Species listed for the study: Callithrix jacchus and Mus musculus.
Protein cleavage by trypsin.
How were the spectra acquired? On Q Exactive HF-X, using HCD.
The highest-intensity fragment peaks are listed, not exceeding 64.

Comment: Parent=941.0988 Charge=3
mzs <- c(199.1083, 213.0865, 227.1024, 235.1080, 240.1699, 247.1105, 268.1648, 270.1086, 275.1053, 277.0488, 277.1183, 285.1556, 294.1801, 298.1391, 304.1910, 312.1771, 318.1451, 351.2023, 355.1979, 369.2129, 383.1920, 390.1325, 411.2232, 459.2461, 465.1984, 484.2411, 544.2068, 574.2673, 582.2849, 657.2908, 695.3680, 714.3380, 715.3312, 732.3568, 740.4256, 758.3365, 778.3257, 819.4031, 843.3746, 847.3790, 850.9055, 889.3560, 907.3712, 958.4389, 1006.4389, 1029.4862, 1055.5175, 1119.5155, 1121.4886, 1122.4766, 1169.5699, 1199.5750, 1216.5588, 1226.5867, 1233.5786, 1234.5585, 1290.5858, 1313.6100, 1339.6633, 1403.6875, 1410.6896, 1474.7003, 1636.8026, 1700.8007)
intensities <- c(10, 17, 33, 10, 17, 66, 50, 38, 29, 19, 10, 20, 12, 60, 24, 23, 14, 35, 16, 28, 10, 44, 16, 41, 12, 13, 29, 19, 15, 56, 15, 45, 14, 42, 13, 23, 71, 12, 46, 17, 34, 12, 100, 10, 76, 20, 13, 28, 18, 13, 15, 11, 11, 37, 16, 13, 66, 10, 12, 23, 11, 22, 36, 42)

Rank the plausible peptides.
1) IC(cm)DPGLTSFEPEALGNLVEGM(ox)DFHR - very strong, 99%

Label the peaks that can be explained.
312.1771 [y2] | 459.2461 [y3] | 574.2673 [y4] | 778.3257 [y6] | 907.3712 [y7] | 1006.4389 [y8] | 1119.5155 [y9] | 1233.5786 [y10] | 1290.5858 [y11] | 1474.7003 [y13] | 1700.8007 [y15] | 850.9055 [y15++] | 275.1053 [b2] | 390.1325 [b3] | 544.2068 [b5] | 657.2908 [b6] | 758.3365 [b7] | 1121.4886 [b10] | 843.3746 [y7-CH4SO] | 889.3560 [y7-H2O] | 1055.5175 [y9-CH4SO] | 1169.5699 [y10-CH4SO] | 1226.5867 [y11-CH4SO] | 1339.6633 [y12-CH4SO] | 1636.8026 [y15-CH4SO] | 247.1105 [a2] | 199.1083 [internal EP-CO] | 213.0865 [internal DP] | 227.1024 [internal EP] | 235.1080 [internal SF] | 268.1648 [internal PGL] | 270.1086 [internal DPG] | 277.0488 [internal C(cm)D] | 277.1183 [internal FE] | 285.1556 [internal LGN] | 298.1391 [internal PEA] | 369.2129 [internal PGLT] | 383.1920 [internal DPGL] | 411.2232 [internal PEAL] | 465.1984 [internal TSFE] | 582.2849 [internal PEALGN]

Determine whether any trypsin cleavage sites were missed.
Count: 0.